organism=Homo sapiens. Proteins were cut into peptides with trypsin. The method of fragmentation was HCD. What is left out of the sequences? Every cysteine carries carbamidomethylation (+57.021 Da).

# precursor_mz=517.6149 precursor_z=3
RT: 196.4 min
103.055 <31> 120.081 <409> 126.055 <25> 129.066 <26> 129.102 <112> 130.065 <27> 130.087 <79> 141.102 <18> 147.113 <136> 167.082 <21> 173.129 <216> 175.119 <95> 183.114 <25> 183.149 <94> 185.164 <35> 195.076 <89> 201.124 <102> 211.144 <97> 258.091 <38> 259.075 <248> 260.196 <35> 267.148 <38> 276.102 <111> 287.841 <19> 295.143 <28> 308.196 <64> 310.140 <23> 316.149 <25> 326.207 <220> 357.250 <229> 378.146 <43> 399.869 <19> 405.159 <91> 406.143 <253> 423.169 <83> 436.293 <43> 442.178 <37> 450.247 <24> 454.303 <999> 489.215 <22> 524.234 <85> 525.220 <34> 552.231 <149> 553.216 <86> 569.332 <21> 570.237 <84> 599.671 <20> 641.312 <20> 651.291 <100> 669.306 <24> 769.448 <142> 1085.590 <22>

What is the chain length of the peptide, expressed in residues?
A total of 13 residues.

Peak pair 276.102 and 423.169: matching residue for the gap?
The two peaks differ by 147.067; this matches phenylalanine (F), residue mass 147.068.

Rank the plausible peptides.
QM[Oxidation]FFVISLDPPIK (99%)

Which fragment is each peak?
120.081  imm(F)
129.102  y1-H2O
130.087  y1-NH3
147.113  y1
173.129  IS-CO internal
183.114  IS-H2O internal
183.149  PI-CO internal
201.124  IS internal
211.144  PI internal
258.091  b2-H2O
259.075  b2-NH3
260.196  y2
267.148  FF-CO internal
276.102  b2
295.143  FF internal
308.196  PPI internal
310.140  DPP internal
316.149  SLD internal
357.250  y3
405.159  b3-H2O
406.143  b3-NH3
423.169  b3
436.293  y4-H2O
442.178  M[Oxidation]FF internal
454.303  y4
552.231  b4-H2O
553.216  b4-NH3
569.332  y5
570.237  b4
641.312  a5
651.291  b5-H2O
669.306  b5
769.448  y7

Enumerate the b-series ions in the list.
b2, b3, b4 and b5.

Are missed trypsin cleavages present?
No missed cleavages.

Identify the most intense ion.
m/z 454.303 is assigned as y4, that is, the last 4 residues (PPIK), charge 1+.